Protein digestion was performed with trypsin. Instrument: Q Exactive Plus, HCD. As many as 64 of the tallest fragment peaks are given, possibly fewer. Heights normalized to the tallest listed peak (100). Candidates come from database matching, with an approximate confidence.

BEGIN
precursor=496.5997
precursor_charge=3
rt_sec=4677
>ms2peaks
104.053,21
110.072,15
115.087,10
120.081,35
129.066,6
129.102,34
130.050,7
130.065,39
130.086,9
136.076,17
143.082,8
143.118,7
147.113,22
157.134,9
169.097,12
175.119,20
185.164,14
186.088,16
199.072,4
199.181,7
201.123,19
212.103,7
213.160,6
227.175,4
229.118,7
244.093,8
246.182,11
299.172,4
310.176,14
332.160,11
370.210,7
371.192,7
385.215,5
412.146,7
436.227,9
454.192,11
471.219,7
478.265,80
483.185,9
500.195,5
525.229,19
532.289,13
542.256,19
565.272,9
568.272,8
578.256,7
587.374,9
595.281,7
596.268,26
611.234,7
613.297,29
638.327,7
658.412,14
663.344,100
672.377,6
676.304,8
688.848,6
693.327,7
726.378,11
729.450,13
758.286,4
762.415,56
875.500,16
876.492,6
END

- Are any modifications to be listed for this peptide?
  Yes. Present: deamidation on N1.

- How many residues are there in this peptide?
  Peptide length = 15 residues.

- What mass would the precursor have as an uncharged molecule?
  1486.777 Da [(m/z − 1.00728) × 3].

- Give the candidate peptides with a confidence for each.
  N(deam)GALNAAIVGQPAYK 90%

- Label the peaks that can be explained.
  147.113 y1 | 310.176 y2 | 478.265 y4 | 663.344 y6 | 762.415 y7 | 875.500 y8 | 244.093 b3 | 471.219 b5 | 542.256 b6 | 613.297 b7 | 726.378 b8 | 129.102 y1-H2O | 130.086 y1-NH3 | 454.192 b5-NH3 | 525.229 b6-NH3 | 595.281 b7-H2O | 596.268 b7-NH3 | 115.087 int(AA-CO) | 129.066 int(GA) | 143.082 int(AA) | 169.097 int(PA) | 185.164 int(IV-CO) | 186.088 int(NA) | 213.160 int(IV) | 299.172 int(ALN) | 332.160 int(PAY) | 370.210 int(ALNA) | 136.076 Imm-Y

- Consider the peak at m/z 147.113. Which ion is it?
  The peak at m/z 147.113 is assigned to y1, which represents the last residue (K), charge 1+.

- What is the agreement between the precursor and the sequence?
  The m/z calculates to 496.5999, so the error is -0.5 ppm.

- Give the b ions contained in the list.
  b3, b5, b6, b7 and b8.